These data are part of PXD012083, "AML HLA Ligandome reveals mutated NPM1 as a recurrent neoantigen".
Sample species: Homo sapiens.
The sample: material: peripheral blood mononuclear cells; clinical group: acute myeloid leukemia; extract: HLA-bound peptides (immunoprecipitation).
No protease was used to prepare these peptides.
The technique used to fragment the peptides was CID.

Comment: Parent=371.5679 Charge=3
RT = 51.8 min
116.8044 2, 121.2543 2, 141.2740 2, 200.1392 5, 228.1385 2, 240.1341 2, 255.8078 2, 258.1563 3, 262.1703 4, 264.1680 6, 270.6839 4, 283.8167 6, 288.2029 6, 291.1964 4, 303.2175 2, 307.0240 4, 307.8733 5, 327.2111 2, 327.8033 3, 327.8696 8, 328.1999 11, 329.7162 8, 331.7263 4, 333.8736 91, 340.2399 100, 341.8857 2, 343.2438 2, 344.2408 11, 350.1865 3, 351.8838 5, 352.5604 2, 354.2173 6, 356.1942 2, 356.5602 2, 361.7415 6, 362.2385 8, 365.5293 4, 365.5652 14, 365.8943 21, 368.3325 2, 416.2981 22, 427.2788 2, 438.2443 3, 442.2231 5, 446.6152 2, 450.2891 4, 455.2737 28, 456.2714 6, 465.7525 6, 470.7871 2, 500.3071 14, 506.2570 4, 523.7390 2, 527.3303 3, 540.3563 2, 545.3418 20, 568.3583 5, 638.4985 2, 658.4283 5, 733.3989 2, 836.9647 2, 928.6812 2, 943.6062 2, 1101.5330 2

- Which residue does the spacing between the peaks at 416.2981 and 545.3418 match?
  Difference 129.0437, in line with glutamate (E) (residue mass 129.0426).

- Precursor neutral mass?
  1111.682 Da, found by subtracting 1.00728 from the m/z and multiplying the difference by 3.

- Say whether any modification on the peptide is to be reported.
  No.

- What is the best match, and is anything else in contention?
  GRLQIEKRL - 0.99

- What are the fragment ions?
  y3-NH3++ at 200.14 | b4++ at 228.14 | y4-H2O++ at 264.17 | y2 at 288.20 | b3 at 327.21 | y5++ at 329.72 | y8+++ at 352.56 | prec-H2O+++ at 365.57 | prec-NH3+++ at 365.89 | y3 at 416.30 | a4 at 427.28 | b4-NH3 at 438.24 | y7++ at 450.29 | b4 at 455.27 | y4-H2O at 527.33 | y4 at 545.34 | b5 at 568.36 | y5 at 658.43